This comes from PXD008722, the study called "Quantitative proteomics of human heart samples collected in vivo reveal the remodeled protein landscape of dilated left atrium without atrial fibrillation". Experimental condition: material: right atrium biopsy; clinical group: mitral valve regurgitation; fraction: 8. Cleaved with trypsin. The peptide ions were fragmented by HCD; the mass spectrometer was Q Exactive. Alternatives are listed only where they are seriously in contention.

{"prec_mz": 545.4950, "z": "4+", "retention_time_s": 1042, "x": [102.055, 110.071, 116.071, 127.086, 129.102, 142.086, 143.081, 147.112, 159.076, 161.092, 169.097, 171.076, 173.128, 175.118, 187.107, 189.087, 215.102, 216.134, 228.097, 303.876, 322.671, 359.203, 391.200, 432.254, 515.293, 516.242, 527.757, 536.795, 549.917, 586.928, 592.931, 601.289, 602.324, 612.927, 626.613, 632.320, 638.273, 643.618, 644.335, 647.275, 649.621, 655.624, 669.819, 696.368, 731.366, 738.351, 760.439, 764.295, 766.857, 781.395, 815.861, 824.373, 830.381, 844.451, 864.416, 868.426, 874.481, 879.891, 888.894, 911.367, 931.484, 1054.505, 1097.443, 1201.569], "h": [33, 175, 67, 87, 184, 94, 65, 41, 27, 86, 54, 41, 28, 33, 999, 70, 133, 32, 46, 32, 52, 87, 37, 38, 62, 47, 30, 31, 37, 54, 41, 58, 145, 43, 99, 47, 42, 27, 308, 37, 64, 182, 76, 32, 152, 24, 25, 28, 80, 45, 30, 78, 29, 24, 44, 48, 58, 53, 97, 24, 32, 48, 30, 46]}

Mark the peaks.
147.112 = y1 | 432.254 = y3 | 644.335 = y5 | 322.671 = y5++ | 781.395 = y6 | 391.200 = y6++ | 868.426 = y7 | 1054.505 = y8 | 527.757 = y8++ | 1201.569 = y9 | 601.289 = y9++ | 669.819 = y10++ | 738.351 = y11++ | 766.857 = y12++ | 824.373 = y13++ | 549.917 = y13+++ | 888.894 = y14++ | 592.931 = y14+++ | 626.613 = y15+++ | 655.624 = y16+++ | 215.102 = b2 | 129.102 = y1-H2O | 815.861 = y13-NH3++ | 879.891 = y14-H2O++ | 187.107 = a2 | 161.092 = int ST-CO | 171.076 = int ST-H2O | 189.087 = int ST | 102.055 = immonium E | 110.071 = immonium H

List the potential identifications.
DVSTEN[Deamidated]GHHFWSHPDREK - high